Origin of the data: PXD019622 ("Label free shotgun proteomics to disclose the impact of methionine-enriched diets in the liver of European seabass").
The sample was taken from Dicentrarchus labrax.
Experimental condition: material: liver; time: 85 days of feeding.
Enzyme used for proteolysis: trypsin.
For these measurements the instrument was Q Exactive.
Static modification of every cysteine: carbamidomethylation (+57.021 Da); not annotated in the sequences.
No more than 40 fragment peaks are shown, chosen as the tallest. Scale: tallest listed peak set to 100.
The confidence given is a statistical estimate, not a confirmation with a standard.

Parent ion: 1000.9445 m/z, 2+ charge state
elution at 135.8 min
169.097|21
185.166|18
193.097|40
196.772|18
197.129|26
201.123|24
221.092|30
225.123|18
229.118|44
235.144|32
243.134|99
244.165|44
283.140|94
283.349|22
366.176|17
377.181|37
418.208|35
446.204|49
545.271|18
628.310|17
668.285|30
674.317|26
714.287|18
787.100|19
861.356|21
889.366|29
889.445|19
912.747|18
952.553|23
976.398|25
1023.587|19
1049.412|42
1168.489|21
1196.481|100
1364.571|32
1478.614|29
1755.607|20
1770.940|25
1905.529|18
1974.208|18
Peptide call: GYSPDGHFGMFPANYVEL
Confidence: 0.90
Calculated mass: 1999.8774 Da; Matched intensity: 52%; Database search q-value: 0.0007; From protein: Drebrin-like b (dbnlb, A0A8C4GRD0); Location: 464-481; Organism: Dicentrarchus labrax; Termini: one end was not made by the enzyme; Stretches of unproven order: G1-Y2, S3-H7, G9-M10, P12-A13, Y15-L18
Fragment annotation: {"a2": 193.097, "b2": 221.092, "y2-H2O": 243.134, "PAN internal": 283.140, "NYV internal": 377.181, "PANY internal": 446.204, "PANYV internal": 545.271, "PANYVE internal": 674.317, "b7": 714.287, "b8": 861.356, "b10": 1049.412, "a11": 1168.489, "b11": 1196.481, "b13": 1364.571, "b14": 1478.614}